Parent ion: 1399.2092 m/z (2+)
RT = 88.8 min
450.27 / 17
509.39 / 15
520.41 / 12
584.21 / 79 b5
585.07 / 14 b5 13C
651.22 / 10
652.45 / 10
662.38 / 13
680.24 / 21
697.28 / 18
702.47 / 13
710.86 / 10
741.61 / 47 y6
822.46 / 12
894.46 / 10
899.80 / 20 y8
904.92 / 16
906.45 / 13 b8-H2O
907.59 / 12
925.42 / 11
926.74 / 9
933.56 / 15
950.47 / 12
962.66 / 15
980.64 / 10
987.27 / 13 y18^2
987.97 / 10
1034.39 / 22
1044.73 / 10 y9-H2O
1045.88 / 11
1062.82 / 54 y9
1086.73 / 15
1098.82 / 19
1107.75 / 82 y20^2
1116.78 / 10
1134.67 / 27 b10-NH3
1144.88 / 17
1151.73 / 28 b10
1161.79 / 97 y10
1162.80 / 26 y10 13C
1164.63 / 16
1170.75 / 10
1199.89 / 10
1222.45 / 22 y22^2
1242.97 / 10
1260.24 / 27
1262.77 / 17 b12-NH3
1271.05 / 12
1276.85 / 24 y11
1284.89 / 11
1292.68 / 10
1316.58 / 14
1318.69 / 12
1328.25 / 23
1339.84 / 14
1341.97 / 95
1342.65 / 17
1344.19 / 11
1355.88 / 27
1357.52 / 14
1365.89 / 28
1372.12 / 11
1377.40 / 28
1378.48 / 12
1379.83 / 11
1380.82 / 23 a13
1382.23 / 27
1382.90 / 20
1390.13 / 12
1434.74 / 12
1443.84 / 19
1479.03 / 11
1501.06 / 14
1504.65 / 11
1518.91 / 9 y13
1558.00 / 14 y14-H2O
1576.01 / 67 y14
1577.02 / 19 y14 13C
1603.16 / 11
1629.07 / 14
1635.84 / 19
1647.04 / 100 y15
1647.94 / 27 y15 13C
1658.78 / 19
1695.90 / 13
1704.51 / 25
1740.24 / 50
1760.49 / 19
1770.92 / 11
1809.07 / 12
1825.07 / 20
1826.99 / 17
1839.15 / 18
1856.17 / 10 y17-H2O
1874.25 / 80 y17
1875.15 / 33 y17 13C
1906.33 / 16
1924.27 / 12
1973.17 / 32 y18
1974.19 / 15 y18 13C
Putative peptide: [-17.0265]-QNENDIQVNIAGEIDVYSAPVLREK
Confidence in the match: 0.90
Modifications: cyclisation to pyroglutamate on the N-terminus
Molecular formula: C121H193N33O43
Monoisotopic mass: 2796.3930 Da
Explained intensity: 46%
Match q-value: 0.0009
Source protein: Anti-sigma-B factor antagonist (rsbV, P17903)
Position in protein: 9-33
Taxon: Bacillus subtilis
Observed mass: 2796.404 Da

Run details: The sample originates from Bacillus subtilis subsp. subtilis str. 168. Experimental condition: strain: 168 trp+; material: cells (intracellular proteins); extract: Lys-C digest; method: LTQ Orbitrap Elite, CID. Fragmentation mode: CID. Fragment tolerance: 0.5 m/z.